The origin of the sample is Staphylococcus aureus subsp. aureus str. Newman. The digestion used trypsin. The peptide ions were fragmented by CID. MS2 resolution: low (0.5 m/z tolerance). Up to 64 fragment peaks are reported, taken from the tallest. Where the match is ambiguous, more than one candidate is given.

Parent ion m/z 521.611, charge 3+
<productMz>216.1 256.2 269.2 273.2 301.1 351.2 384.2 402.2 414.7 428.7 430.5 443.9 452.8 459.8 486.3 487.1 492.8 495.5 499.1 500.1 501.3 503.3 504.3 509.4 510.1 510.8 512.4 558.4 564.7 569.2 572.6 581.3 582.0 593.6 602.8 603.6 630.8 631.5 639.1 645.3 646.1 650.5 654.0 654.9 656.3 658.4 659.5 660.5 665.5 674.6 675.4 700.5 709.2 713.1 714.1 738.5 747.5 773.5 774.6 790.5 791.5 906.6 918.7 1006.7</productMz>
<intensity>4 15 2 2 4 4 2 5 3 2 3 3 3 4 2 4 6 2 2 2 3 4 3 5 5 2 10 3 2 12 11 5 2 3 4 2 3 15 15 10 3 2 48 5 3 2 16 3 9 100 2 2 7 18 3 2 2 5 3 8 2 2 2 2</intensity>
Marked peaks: 430.5 y4 | 558.4 y5 | 790.5 y7 | 918.7 y8 | 459.8 y8(2+) | 581.3 y10(2+) | 639.1 y11(2+) | 674.6 y12(2+) | 216.1 b2 | 402.2 b4 | 645.3 b6 | 452.8 b8(2+) | 503.3 b9(2+) | 602.8 b11(2+) | 572.6 y10-H2O(2+) | 665.5 y12-H2O(2+) | 384.2 b4-H2O | 512.4 b5-H2O | 659.5 y6 or b12(2+) | 791.5 y7 isotope
Interpretation: SKADQDKMTQALVK
Estimated confidence: high, 99%
Molecular formula: C65H115N19O23S
Explained intensity: 50%
Bond coverage: 9 of 13
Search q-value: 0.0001
Protein match: Elongation factor G (fusA, A6QEJ9)
Protein positions: 416-429
Protein's organism: Staphylococcus aureus
Observed mass: 1561.811 Da
Order not fixed by the main ion series: S1-K2, Q5-D6, L12-K14